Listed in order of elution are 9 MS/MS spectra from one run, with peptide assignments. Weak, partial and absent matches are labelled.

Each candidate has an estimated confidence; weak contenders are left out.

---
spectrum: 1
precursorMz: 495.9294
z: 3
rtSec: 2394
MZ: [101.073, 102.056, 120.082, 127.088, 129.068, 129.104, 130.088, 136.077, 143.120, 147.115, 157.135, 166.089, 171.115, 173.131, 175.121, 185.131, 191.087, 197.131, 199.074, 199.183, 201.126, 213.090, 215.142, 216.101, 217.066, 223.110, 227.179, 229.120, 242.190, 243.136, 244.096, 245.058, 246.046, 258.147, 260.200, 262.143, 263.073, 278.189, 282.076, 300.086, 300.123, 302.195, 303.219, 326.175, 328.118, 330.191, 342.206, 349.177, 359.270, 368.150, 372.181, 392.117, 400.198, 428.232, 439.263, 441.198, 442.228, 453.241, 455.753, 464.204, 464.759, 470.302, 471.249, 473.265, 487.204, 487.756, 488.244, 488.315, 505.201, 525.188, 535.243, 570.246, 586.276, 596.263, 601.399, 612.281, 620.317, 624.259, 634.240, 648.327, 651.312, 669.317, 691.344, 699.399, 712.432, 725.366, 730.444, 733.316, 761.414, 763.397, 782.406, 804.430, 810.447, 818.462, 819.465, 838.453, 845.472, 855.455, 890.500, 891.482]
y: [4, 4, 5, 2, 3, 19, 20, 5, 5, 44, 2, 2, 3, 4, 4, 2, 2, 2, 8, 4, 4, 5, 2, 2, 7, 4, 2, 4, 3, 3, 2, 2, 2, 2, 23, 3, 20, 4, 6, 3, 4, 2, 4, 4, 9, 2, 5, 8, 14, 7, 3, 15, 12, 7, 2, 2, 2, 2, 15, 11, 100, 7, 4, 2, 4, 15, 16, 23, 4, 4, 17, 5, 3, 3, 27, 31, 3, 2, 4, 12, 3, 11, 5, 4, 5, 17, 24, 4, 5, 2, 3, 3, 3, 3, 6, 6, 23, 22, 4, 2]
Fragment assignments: 129.104 y1-H2O, 130.088 y1-NH3, 147.115 y1, 166.089 y3-H2O²⁺, 244.096 int. AGD, 262.143 y2, 326.175 int. PDI, 328.118 int. DPD, 342.206 int. DIL, 349.177 y3, 400.198 b4, 439.263 int. PDIL, 464.204 y4, 535.243 y5, 612.281 b6, 648.327 y6, 725.366 b7, 761.414 y7, 838.453 b8
Sequences that fit:
* RAGDPDILIAN[+0.9840]SDK	99%

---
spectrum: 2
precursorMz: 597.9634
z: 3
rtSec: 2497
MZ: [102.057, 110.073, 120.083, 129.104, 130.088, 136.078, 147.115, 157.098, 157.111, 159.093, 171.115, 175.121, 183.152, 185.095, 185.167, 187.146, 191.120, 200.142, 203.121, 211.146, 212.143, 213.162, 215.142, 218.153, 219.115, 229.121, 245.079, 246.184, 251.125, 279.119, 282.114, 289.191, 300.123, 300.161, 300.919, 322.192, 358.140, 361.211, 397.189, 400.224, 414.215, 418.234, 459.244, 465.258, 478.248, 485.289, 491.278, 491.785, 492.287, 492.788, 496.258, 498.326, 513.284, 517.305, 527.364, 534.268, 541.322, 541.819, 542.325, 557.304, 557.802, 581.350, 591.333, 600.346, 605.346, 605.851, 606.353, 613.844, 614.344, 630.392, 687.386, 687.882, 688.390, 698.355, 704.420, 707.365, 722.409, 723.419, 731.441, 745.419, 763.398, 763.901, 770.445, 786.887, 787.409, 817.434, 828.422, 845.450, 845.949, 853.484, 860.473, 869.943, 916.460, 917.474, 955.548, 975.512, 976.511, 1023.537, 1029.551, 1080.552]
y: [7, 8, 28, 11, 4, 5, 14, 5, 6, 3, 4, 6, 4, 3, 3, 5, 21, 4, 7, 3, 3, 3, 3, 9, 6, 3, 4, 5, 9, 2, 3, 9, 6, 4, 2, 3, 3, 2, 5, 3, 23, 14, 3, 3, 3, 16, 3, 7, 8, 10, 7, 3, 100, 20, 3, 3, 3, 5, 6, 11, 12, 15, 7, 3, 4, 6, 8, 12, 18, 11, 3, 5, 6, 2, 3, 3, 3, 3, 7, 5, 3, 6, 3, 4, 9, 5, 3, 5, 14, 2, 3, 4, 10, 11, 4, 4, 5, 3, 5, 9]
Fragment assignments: 102.057 E immonium, 120.083 F immonium, 129.104 y1-H2O, 130.088 y1-NH3, 147.115 y1, 159.093 W immonium, 191.120 a2, 219.115 b2, 786.887 y13²⁺, 787.409 y7, 916.460 y8, 1029.551 y9
Sequences that fit:
* AFENNWIESENRPGK at M+1	65%

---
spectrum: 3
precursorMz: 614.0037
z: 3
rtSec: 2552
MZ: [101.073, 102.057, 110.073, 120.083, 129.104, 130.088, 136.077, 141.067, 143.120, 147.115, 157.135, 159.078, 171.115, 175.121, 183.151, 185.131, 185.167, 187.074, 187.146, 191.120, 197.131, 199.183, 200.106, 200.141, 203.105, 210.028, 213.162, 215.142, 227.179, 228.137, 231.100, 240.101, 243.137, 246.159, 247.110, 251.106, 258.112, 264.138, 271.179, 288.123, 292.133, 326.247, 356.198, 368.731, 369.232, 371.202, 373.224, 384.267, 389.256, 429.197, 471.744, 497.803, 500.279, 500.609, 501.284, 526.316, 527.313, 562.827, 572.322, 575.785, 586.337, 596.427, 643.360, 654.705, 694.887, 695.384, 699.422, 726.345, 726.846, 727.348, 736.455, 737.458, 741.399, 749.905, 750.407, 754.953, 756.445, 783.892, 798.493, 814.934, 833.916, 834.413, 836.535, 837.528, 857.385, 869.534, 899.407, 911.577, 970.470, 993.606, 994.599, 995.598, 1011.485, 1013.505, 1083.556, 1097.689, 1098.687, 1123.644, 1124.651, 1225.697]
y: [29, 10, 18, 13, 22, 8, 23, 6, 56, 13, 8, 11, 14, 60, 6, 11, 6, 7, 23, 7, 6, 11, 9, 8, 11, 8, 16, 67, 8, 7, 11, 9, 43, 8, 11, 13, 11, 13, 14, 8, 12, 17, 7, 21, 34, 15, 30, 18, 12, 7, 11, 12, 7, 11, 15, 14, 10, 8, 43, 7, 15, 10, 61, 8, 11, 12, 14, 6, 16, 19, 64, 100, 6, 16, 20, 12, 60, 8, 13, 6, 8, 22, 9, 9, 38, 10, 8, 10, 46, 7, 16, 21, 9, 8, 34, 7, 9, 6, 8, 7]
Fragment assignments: 101.073 Q immonium, 102.057 a1, 175.121 y1, 215.142 a2, 243.137 b2, 356.198 y3-NH3, 373.224 y3, 429.197 b7²⁺, 501.284 y4, 572.322 y5, 643.360 y6, 756.445 y7, 857.385 b7, 869.534 y8, 970.470 b8, 1083.556 b9
Sequences that fit:
* ELNRDNDLIIAAQPTR at M+1	98%

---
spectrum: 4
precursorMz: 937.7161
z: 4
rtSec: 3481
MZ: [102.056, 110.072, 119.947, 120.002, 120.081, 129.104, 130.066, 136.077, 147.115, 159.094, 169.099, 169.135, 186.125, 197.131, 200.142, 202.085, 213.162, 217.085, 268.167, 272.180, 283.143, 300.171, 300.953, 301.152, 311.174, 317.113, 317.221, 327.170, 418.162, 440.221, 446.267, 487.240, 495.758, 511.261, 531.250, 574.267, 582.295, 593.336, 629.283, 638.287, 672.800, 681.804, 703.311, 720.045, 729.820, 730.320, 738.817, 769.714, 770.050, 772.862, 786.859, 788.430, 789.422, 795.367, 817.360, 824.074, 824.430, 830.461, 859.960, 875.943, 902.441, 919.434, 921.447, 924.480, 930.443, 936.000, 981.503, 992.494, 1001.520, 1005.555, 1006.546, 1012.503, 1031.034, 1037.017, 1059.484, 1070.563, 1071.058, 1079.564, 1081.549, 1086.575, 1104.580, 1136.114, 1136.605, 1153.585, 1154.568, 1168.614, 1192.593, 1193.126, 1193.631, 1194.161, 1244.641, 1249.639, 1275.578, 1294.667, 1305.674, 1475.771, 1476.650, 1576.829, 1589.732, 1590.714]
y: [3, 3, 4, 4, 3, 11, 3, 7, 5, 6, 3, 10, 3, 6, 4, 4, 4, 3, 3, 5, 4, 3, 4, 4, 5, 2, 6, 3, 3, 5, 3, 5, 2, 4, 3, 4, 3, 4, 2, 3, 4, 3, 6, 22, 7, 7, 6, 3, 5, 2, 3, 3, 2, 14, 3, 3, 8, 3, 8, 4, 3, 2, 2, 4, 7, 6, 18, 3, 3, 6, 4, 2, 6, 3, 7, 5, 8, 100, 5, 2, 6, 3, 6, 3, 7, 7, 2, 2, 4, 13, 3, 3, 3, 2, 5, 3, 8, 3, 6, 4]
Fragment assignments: 102.056 E immonium, 110.072 H immonium, 120.081 F immonium, 129.104 y1-H2O, 136.077 Y immonium, 147.115 y1, 159.094 W immonium, 169.135 int. PV-CO, 186.125 int. GK, 197.131 int. PV, 202.085 int. SN, 217.085 int. SE, 283.143 b3-H2O, 301.152 b3, 311.174 int. PVN, 317.113 int. DSN, 317.221 y3, 418.162 int. TDSN, 440.221 int. PVNE, 446.267 y4, 487.240 b4, 511.261 int. PVNEA, 574.267 b5, 582.295 int. PVNEAA, 593.336 y5, 629.283 b12-H2O²⁺, 638.287 b12²⁺, 672.800 b13-H2O²⁺, 681.804 b13²⁺, 703.311 b6, 720.045 y20³⁺, 729.820 b14-H2O²⁺, 730.320 b14-NH3²⁺, 738.817 b14²⁺, 786.859 b15-NH3²⁺, 795.367 b15²⁺, 817.360 b8, 824.430 y15²⁺, 859.960 y16²⁺, 924.480 y17²⁺, 930.443 b9, 981.503 y18²⁺, 1005.555 y9, 1031.034 y19²⁺, 1059.484 b10, 1070.563 y20-H2O²⁺, 1071.058 y20-NH3²⁺, 1079.564 y20²⁺, 1136.114 y21²⁺, 1168.614 y10, 1193.126 y22²⁺, 1193.631 y22²⁺ M+1, 1275.578 b12, 1305.674 y11, 1475.771 y13, 1476.650 b14, 1576.829 y14, 1589.732 b15
Sequences that fit:
* DGKWSEGGLETDSNIPVNEAATGLHYGQNIFEGLK at M+1	99%

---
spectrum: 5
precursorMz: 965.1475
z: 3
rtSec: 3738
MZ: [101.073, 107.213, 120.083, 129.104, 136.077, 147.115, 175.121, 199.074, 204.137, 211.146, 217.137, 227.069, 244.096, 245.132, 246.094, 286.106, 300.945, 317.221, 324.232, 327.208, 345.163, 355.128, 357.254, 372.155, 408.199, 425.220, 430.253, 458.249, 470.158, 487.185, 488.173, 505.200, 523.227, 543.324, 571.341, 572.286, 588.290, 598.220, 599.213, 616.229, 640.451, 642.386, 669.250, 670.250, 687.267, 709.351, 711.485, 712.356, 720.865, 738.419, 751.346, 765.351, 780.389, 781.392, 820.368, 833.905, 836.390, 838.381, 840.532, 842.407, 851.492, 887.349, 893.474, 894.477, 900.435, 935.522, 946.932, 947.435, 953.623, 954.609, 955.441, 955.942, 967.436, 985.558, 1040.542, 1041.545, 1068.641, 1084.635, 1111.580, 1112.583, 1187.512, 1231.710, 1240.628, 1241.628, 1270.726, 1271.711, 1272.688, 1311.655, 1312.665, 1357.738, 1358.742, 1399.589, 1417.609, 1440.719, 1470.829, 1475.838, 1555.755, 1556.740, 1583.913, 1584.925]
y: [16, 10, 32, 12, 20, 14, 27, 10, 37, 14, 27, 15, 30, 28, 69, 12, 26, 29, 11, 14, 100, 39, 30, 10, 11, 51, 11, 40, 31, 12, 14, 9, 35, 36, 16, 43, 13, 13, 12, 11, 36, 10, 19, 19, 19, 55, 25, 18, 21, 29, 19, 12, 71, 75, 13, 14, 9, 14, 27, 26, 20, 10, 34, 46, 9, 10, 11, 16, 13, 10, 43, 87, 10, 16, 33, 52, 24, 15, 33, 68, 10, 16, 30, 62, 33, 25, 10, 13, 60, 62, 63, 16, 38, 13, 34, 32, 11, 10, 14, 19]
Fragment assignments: 120.083 F immonium, 129.104 y1-H2O, 136.077 Y immonium, 147.115 y1, 204.137 y2, 317.221 y3, 425.220 b4, 588.290 b5, 640.451 y6, 711.485 y7, 738.419 y13²⁺, 751.346 b6, 820.368 b7-H2O, 838.381 b7, 840.532 y8, 953.623 y9, 967.436 b8-H2O, 1068.641 y10, 1187.512 b10, 1231.710 y11, 1399.589 b12-H2O, 1417.609 b12, 1475.838 y13
Sequences that fit:
* HSVTYYSFSDTEPFYDLEAPLIIGK at M+1	99%

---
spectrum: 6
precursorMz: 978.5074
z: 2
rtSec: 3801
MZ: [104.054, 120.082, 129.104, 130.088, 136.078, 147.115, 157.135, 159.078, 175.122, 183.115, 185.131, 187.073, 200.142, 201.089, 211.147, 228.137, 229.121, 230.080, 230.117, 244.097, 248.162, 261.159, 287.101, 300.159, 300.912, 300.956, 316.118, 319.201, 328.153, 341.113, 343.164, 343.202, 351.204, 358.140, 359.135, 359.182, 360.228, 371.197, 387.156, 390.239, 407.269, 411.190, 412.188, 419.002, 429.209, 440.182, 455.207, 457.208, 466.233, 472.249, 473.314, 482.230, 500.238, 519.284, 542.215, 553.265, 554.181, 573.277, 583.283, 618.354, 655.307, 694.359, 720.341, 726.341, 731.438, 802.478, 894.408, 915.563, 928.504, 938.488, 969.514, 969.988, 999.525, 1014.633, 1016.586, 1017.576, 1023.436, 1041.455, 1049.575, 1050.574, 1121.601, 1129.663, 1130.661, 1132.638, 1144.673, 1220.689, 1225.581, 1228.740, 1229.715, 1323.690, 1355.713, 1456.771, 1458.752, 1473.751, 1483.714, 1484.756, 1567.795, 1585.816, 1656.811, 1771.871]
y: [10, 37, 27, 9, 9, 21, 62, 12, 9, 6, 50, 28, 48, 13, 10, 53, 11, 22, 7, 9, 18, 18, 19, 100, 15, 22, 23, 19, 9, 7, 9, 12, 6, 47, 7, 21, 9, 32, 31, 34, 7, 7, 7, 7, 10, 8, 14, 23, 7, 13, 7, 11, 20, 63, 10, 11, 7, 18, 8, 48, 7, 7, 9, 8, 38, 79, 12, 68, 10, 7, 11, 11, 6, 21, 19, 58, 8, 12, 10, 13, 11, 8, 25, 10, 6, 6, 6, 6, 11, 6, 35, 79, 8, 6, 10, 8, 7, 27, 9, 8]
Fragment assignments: 129.104 y1-H2O, 130.088 y1-NH3, 147.115 y1, 157.135 a2, 159.078 int. DA-CO, 185.131 b2, 187.073 int. DA, 201.089 int. AE, 229.121 int. LD, 248.162 y2, 300.159 b3, 316.118 int. DAE, 319.201 y3, 343.202 a4, 371.197 b4, 390.239 y4, 472.249 a5, 482.230 b5-H2O, 500.238 b5, 519.284 y5, 583.283 b6-H2O, 618.354 y6, 731.438 y7, 802.478 y8, 915.563 y9, 969.988 p-NH3²⁺, 1014.633 y10, 1023.436 b10-H2O, 1041.455 b10, 1225.581 b12, 1355.713 y13, 1456.771 y14, 1567.795 y15-H2O, 1585.816 y15, 1771.871 y17
Sequences that fit:
* ALDAETN[-17.0265]DEVIALVEAATK	70%

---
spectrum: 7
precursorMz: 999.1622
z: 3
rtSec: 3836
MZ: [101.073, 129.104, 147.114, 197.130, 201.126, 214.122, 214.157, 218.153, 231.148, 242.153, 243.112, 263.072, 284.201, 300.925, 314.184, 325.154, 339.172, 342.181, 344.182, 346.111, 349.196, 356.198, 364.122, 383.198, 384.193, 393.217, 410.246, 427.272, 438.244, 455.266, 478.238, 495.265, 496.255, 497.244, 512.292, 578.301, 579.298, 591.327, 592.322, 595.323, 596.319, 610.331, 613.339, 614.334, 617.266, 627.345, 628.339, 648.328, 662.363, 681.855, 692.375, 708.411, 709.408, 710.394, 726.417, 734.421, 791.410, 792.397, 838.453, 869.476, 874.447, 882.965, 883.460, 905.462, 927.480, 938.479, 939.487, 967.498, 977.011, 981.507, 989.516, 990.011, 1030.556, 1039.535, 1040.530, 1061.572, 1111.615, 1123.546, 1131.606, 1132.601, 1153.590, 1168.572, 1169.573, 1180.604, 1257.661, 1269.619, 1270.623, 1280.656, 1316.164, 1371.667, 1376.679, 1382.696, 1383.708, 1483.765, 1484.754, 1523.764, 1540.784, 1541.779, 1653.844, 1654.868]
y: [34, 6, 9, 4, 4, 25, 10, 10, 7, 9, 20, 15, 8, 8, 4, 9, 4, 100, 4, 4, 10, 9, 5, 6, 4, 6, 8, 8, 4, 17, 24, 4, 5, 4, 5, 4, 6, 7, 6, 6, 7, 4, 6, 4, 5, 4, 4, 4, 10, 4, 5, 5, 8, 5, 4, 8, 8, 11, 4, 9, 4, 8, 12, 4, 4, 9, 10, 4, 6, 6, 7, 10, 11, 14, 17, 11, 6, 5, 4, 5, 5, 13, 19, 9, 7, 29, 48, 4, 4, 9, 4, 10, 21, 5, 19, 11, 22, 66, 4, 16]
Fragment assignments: 129.104 y1-H2O, 147.114 y1, 263.072 b2, 346.111 b3-H2O, 364.122 b3, 617.266 b6-H2O, 648.328 y6, 1030.556 y10, 1123.546 y21²⁺, 1131.606 y11, 1132.601 y11 M+1, 1168.572 b11, 1169.573 b11 M+1, 1371.667 b26-H2O²⁺
Sequences that fit:
* M[+15.9949]DTATVISGYLHDVVEDTPATLADVESK at M+2	75%

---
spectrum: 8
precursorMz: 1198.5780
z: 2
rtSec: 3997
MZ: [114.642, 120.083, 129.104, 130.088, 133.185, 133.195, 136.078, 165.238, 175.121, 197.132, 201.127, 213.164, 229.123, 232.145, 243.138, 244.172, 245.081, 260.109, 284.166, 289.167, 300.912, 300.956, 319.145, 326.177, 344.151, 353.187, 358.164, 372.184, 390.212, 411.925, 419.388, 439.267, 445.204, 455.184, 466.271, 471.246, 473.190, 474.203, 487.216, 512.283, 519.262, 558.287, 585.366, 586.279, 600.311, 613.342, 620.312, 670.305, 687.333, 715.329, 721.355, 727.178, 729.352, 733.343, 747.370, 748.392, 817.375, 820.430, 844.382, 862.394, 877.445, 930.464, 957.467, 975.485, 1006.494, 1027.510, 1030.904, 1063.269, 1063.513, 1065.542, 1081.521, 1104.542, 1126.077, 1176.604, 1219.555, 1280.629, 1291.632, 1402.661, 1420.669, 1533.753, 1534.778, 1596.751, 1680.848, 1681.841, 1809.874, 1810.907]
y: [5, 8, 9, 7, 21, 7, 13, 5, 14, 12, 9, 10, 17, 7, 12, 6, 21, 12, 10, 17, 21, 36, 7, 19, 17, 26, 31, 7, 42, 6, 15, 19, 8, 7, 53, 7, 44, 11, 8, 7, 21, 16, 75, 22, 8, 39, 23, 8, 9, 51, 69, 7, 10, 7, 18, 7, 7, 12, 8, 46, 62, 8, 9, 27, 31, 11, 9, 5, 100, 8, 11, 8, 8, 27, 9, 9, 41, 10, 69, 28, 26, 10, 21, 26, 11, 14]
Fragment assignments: 120.083 F immonium, 175.121 y1, 201.127 a2, 229.123 b2, 232.145 y2, 243.138 int. EL, 245.081 int. DE, 289.167 y3, 344.151 b3, 358.164 int. LDE, 372.184 int. ELE, 390.212 y4, 455.184 b4-H2O, 473.190 b4, 519.262 y5, 558.287 a5, 586.279 b5, 620.312 y6, 687.333 a6, 715.329 b6, 721.355 y7, 820.430 y8, 844.382 b7-H2O, 862.394 b7, 877.445 y9, 957.467 b8-H2O, 975.485 b8, 1006.494 y10, 1063.513 y11, 1104.542 b9, 1176.604 y12, 1219.555 b10, 1291.632 y13, 1402.661 y14-H2O, 1420.669 y14, 1533.753 y15, 1680.848 y16, 1681.841 y16 M+1, 1809.874 y17
Sequences that fit:
* DLDELEFIEDLGEGVTTETGGR at M+1	99%

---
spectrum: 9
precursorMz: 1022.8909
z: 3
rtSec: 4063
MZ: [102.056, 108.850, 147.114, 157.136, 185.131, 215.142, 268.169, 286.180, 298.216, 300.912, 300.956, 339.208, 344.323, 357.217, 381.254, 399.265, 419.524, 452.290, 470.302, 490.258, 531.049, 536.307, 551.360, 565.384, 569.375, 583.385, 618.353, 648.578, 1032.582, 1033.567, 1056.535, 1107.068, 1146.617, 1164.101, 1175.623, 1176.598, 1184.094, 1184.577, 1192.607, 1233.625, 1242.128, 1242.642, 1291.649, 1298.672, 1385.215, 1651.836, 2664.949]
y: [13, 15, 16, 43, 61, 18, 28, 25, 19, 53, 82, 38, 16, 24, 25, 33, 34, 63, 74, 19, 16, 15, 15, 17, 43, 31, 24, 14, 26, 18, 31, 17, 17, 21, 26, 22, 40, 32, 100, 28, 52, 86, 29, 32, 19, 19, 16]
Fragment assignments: 102.056 E immonium, 147.114 y1, 157.136 a2, 185.131 b2, 215.142 int. LT, 268.169 int. LTA-H2O, 286.180 int. LTA, 298.216 b3, 357.217 y3-H2O, 381.254 b4-H2O, 399.265 b4, 452.290 b5-H2O, 470.302 b5, 490.258 y4, 565.384 b6-H2O, 583.385 b6, 618.353 y5, 1056.535 y18²⁺, 1107.068 y19²⁺, 1164.101 y20²⁺, 1175.623 y10, 1184.094 y21-NH3²⁺, 1192.607 y21²⁺, 1233.625 y22-NH3²⁺, 1242.128 y22²⁺, 1298.672 y23²⁺, 1651.836 y14
Sequences that fit:
* AILTALVGNTANFQTIFDLSDLEKDEVK at M+1	90%

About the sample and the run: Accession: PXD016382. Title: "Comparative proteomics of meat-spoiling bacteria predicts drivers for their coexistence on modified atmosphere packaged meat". Conditions of this sample: material: bacterial cells; medium: meat simulation medium; time: exponential growth phase. enzyme=trypsin. Fragmentation was carried out by HCD, with Q Exactive HF-X as the instrument.